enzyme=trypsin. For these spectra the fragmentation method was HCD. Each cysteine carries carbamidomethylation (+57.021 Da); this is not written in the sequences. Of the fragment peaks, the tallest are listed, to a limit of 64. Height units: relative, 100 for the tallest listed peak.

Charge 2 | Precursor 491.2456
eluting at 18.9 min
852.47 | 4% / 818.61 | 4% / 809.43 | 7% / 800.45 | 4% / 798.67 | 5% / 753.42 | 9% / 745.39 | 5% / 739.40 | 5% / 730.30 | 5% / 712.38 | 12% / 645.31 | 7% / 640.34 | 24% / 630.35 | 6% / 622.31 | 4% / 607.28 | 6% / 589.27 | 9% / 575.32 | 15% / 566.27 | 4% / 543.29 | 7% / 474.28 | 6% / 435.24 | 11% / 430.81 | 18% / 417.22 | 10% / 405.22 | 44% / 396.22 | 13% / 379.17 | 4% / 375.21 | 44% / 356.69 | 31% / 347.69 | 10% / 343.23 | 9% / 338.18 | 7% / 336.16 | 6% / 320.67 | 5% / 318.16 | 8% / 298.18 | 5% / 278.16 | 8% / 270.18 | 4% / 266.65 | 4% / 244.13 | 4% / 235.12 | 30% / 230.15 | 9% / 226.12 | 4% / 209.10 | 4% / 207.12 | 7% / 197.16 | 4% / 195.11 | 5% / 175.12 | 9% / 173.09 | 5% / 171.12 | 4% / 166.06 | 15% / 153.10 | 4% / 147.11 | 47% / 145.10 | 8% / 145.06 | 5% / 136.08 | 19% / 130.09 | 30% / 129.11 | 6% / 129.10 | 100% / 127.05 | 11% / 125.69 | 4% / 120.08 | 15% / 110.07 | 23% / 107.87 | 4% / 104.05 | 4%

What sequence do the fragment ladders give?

Precursor m/z 491.2456, charge 2+, neutral mass 980.477 Da.

y ladder (C-terminus first), start = water + proton (19.018):
y1 147.11: +128.09 = K
y2 278.16: +131.05 = M
y3 375.21: +97.05 = P
y4 474.28: +99.07 = V
y5 575.32: +101.04 = T
y6 712.38: +137.06 = H
y7 809.43: +97.05 = P
The last y ion falls 172.05 short of MH+, which corresponds to a mass that would fit D + G

What the steps support is [gap 172.05]PHTVPMK; they leave the rest open.

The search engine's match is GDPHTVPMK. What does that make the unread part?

172.05 Da is GD, whose residues add up to 172.048.
Peptide mass: 980.475 Da (calculated).

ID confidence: 99%
Peaks accounted for:
y1-H2O: 129.10
y1: 147.11
y3: 375.21
y7++: 405.22
y6++: 356.69
y1-NH3: 130.09
int PH: 235.12
immonium H: 110.07
y5: 575.32
y7-H2O++: 396.22
y6: 712.38
int PHTV: 435.24
y6-H2O++: 347.69
b6-H2O: 589.27
y2: 278.16
int PHT-H2O: 318.16
int PH-CO: 207.12
y7: 809.43
int HTV: 338.18
b6: 607.28
y4: 474.28
int PHT: 336.16
a2: 145.06
int TVP: 298.18
immonium M: 104.05